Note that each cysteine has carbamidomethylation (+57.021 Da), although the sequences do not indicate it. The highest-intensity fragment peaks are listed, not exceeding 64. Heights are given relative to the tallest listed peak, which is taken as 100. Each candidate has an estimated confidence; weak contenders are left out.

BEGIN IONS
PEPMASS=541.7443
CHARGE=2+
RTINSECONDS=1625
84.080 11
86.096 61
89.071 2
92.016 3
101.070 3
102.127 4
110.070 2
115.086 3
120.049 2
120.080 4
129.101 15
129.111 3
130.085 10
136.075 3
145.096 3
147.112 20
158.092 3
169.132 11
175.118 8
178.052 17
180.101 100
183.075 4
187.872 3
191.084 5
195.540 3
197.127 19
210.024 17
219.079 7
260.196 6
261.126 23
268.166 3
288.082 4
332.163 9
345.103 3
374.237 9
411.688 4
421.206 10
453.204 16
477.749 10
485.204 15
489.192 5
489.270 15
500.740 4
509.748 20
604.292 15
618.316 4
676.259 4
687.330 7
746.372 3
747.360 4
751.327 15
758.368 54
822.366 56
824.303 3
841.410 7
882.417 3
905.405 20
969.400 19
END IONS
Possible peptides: {"IM[Oxidation]AM[Oxidation]DDNIK": "near certain, 99%"}
Modifications: oxidation on M2 and oxidation on M4 | Chemical formula: C43H75N11O17S2 | Monoisotopic mass: 1081.4784 Da | Error: -4.0 ppm | Share of listed intensity explained: 62% | Cleavages seen: 8 of 8 | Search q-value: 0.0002
Fragment matches:
84.080 Imm-K-NH3
86.096 Imm-L/I
129.101 y1-H2O
130.085 y1-NH3
147.112 y1
197.127 b2-CH4SO
260.196 y2
261.126 b2
268.166 b3-CH4SO
332.163 b3
345.103 internal DDN
374.237 y3
411.688 y7++
453.204 y8-CH4SO++
485.204 y8++
489.270 y4
509.748 parent-CH4SO++
604.292 y5
687.330 y6-CH4SO
751.327 y6
758.368 y7-CH4SO
822.366 y7
905.405 y8-CH4SO
969.400 y8

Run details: The analysed material came from Methanococcus maripaludis. Strep-tagged bait proteins purified on Strep-Tactin resin; bait-containing fractions combined and processed (some as gel bands); LC-MS/MS on Orbitrap Fusion Lumos. Recorded for this sample: material: Strep-Tactin affinity-purified protein complexes. Digested with trypsin. Data acquired on Orbitrap Fusion Lumos.